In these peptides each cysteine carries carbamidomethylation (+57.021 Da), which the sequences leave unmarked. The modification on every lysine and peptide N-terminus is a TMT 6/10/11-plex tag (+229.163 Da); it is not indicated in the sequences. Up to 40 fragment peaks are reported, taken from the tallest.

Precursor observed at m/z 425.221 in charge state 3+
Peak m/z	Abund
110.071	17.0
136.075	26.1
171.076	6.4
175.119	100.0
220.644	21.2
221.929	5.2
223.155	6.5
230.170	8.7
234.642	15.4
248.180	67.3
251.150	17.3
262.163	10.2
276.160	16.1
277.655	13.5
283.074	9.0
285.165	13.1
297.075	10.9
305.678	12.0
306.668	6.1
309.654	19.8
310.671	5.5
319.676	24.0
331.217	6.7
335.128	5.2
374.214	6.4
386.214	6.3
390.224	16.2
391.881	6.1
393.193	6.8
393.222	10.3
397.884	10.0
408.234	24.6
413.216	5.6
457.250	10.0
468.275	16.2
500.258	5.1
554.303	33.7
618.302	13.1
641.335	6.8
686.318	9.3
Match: THTSPM[Oxidation]QAR (confident)
Modifications: oxidation on M6; Formula: C49[13C]4H89N16[15N]O17S; Theoretical neutral mass: 1272.6448 Da; Matched intensity: 51%; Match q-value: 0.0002; Source protein: Phenylalanine--tRNA ligase alpha subunit (pheS, A0ABX6NIE3); Residues: 172-180; Taxon: Oceanidesulfovibrio marinus
Peak assignments: [(110.071, "imm. H"), (175.119, "y_1"), (230.170, "tag ion"), (234.642, "b_2++"), (276.160, "b_3-H2O++"), (277.655, "y_5-CH4SO++"), (285.165, "b_3++"), (309.654, "y_5++"), (319.676, "b_4-H2O++"), (331.217, "b_1"), (374.214, "y_3"), (457.250, "y_4-CH4SO"), (468.275, "b_2"), (554.303, "y_5-CH4SO"), (618.302, "y_5"), (641.335, "y_6-CH4SO")]

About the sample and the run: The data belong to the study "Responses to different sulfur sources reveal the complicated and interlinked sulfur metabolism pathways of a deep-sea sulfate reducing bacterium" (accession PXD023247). Origin (species): Oceanidesulfovibrio marinus. Conditions of this sample: run type: fraction series; strain: CS1; material: cells. Enzyme used for proteolysis: trypsin. Instrument: Q Exactive Plus, HCD.